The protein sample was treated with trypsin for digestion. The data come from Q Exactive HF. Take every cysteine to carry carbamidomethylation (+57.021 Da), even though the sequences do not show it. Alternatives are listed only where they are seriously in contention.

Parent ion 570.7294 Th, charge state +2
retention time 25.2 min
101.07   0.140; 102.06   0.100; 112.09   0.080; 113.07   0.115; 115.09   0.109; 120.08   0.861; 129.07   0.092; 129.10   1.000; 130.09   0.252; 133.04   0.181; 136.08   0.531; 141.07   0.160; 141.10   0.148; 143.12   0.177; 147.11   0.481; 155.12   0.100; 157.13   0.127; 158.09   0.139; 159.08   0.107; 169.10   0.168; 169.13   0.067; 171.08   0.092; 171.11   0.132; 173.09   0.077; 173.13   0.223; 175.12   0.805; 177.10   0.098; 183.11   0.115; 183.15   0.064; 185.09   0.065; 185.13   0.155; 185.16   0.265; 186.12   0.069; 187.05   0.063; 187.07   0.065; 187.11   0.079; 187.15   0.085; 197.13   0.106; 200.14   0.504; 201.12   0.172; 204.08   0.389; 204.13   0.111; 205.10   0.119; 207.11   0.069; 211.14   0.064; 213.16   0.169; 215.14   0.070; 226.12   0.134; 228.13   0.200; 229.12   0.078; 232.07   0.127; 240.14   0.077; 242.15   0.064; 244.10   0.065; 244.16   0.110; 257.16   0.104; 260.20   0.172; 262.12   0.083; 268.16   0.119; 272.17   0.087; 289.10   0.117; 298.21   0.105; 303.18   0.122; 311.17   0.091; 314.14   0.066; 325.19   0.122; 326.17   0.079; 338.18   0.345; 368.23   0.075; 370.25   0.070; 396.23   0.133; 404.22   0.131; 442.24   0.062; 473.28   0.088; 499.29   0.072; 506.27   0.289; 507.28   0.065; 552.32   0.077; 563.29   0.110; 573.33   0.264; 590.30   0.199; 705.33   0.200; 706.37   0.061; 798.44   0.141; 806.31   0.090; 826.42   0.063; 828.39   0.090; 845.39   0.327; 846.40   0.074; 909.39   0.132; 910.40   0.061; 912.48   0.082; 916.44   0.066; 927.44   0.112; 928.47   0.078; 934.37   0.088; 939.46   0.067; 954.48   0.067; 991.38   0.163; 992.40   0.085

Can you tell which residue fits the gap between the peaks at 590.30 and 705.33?
Observed 115.03, residue mass 115.03, matched to aspartate (D).

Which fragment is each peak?
175.12: y1 +R, 303.18: y3 +GA, 404.22: y4 +T, 590.30: y5 +W, 705.33: y6 +D, 909.39: y8 +GM(+15.99), 232.07: b2 +CA, 289.10: b3 +G, 158.09: y1-NH3, 845.39: y8-CH4SO, 133.04: a1, 204.08: a2, 112.09: R-NH3 immonium

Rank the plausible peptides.
CAGM(+15.99)DWTGAR - 99%

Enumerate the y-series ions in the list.
y1, y3, y4, y5, y6 and y8.

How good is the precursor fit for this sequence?
m/z calculated: 570.7317. Resulting error: -4.0 ppm.